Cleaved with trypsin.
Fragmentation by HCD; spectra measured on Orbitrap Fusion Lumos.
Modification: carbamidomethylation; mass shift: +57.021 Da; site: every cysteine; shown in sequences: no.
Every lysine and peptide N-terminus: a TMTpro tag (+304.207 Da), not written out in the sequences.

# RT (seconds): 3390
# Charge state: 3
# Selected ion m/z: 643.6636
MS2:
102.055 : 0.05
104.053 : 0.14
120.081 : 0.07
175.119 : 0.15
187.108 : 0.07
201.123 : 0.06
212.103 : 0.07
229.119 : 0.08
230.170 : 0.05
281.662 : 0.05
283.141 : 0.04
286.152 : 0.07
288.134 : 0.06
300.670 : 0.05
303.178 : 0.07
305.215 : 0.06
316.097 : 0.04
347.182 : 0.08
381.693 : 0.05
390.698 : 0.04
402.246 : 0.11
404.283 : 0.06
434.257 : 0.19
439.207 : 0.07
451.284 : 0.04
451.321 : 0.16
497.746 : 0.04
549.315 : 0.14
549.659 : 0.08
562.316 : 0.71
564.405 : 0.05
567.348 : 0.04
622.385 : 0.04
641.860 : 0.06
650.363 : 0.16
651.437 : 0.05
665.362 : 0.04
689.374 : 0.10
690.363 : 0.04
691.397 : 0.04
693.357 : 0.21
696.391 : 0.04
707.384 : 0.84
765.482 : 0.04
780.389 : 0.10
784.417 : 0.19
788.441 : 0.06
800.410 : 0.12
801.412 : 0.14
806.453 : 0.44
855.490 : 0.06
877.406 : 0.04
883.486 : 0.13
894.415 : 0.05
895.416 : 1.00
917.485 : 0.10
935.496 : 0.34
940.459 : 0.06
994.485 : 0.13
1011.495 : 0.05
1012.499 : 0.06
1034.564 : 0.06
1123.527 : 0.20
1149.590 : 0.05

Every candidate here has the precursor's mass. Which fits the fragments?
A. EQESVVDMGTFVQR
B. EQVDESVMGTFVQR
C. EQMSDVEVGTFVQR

Option C. Match counts for b and y ions: 8 for A, 8 for B and 17 for C.

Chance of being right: 99%
Peak identities: 102.055 [immonium E] | 104.053 [immonium M] | 120.081 [immonium F] | 175.119 [y1] | 201.123 [VE-28 internal] | 229.119 [VE internal] | 286.152 [y2-17] | 303.178 [y2] | 305.215 [cleaved tag] | 402.246 [y3] | 434.257 [b1] | 549.315 [y4] | 562.316 [b2] | 650.363 [y5] | 665.362 [a3] | 689.374 [y6-18] | 690.363 [y6-17] | 693.357 [b3] | 707.384 [y6] | 780.389 [b4] | 788.441 [y7-18] | 806.453 [y7] | 877.406 [b5-18] | 895.416 [b5] | 917.485 [y8-18] | 935.496 [y8] | 994.485 [b6] | 1034.564 [y9] | 1123.527 [b7] | 1149.590 [y10]